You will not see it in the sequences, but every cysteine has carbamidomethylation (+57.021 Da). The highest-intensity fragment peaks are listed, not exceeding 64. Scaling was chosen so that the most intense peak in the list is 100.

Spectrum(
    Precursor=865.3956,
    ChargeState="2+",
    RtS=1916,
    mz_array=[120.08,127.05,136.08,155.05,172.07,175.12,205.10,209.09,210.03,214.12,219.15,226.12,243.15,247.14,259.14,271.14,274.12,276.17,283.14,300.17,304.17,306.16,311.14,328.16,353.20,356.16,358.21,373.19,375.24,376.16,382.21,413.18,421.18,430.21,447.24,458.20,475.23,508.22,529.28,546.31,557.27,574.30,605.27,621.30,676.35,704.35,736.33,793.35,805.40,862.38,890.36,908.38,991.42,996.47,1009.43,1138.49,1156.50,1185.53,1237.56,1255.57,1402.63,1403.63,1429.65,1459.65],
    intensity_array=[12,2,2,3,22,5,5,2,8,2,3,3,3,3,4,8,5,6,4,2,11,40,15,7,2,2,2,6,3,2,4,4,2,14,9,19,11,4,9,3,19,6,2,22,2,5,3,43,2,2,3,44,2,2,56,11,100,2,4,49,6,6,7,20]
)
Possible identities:
#1 GNVGFVFTN(deam)GDLSDMR (near certain, 98%)
PTMs: deamidation on N9
Calculated mass: 1728.7777 Da
Precursor error: -0.6 ppm
Cleavages seen: 14 of 15
Protein match: Ribosomal protein L10, putative (ACA1_271380, L8GPQ3)
Residues: 85-100
Observed mass: 1728.777 Da
Residues the ladder does not order: G1-N2
Peaks accounted for:
y10+ 1156.50
y9+ 1009.43
y11+ 1255.57
y8+ 908.38
y7+ 793.35
y2+ 306.16
y5+ 621.30
b2+ 172.07
y13+ 1459.65
b6-NH3+ 557.27
b5-NH3+ 458.20
b4-NH3+ 311.14
immonium F 120.08
b5+ 475.23
y10-H2O+ 1138.49
int. VGF 304.17
a5+ 447.24
b3+ 271.14
b4+ 328.16
y12+ iso1 1403.63
b6+ 574.30
y12+ 1402.63
y1+ 175.12
int. GF 205.10
y4+ 508.22
y11-H2O+ 1237.56
int. FV-CO 219.15
a3+ 243.15
int. FV 247.14
y6+ 736.33
b2-NH3+ 155.05
b8-NH3+ 805.40
int. NV 214.12
a4+ 300.17
y9-H2O+ 991.42
y3+ 421.18

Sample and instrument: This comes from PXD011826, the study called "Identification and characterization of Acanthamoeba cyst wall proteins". Material from Acanthamoeba castellanii str. Neff was analysed. Conditions of this sample: strain: Neff; material: purified mature cyst walls. The protease here was trypsin.